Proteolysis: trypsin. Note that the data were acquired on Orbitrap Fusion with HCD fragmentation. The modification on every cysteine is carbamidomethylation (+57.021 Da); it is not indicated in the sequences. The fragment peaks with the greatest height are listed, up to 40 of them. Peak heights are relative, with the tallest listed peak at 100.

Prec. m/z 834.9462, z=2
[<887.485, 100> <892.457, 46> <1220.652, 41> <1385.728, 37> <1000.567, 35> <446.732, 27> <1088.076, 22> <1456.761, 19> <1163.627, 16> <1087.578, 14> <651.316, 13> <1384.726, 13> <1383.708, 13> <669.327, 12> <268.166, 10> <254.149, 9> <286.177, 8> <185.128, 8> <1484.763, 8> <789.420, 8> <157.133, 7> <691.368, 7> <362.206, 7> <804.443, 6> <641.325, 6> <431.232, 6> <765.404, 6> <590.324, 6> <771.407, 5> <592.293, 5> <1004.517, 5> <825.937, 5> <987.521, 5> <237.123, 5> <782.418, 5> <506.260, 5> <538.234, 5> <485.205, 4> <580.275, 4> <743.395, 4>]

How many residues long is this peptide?
It contains 15 residues.

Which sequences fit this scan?
AITYGYLPVTDLSQK (confidence 99%)

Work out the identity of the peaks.
a2 (157.133), b2 (185.128), b3-H2O (268.166), b3 (286.177), y3 (362.206), b4-H2O (431.232), int TYGY (485.205), b5 (506.260), y5 (590.324), a6 (641.325), b6-H2O (651.316), b6 (669.327), y6 (691.368), b7 (782.418), prec-H2O 2+ (825.937), y8 (887.485), y9 (1000.567), y10 (1163.627), y11 (1220.652), y12 (1383.708), y13 (1484.763)

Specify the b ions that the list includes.
b2, b3, b5, b6 and b7.

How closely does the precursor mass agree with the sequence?
That is an error of +0.5 ppm, since the calculated m/z is 834.9458.